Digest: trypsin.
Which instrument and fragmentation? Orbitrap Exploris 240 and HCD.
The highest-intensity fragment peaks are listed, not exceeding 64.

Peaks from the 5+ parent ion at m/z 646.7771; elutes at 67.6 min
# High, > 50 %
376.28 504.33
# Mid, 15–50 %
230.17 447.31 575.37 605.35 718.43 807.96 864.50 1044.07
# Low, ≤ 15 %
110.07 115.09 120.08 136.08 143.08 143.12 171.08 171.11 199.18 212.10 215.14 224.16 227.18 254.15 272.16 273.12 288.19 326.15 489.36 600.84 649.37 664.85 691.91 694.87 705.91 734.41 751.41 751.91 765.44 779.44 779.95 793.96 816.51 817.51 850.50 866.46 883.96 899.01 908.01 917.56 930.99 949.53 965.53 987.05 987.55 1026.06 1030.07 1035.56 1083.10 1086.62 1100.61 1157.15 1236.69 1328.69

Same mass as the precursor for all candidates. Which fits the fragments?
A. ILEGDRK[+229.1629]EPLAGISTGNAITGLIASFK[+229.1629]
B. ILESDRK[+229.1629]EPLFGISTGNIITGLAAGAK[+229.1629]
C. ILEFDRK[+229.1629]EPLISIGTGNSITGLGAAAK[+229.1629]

ILESDRK[+229.1629]EPLFGISTGNIITGLAAGAK[+229.1629], labeled B.

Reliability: very strong
Identified fragments:
mz,ion
115.09,int AA-28
120.08,immonium F
143.08,int AA
143.12,int GI-28
171.11,int GI
199.18,a2
215.14,int IT
224.16,y2^2+
227.18,b2
230.17,whole tag
254.15,int ITG-18
272.16,int ITG
273.12,int TGN
288.19,y4^2+
376.28,y1
447.31,y2
504.33,y3
575.37,y4
600.84,b8^2+
649.37,b9^2+
705.91,b10^2+
779.44,b11^2+
779.95,b11^2+ isotope
807.96,b12^2+
816.51,y7
864.50,b13^2+
899.01,b14-18^2+
908.01,b14^2+
917.56,y8
949.53,b15-18^2+
987.05,b16^2+
987.55,b16^2+ isotope
1035.56,b17-17^2+
1044.07,b17^2+
1100.61,b18^2+
1157.15,b19^2+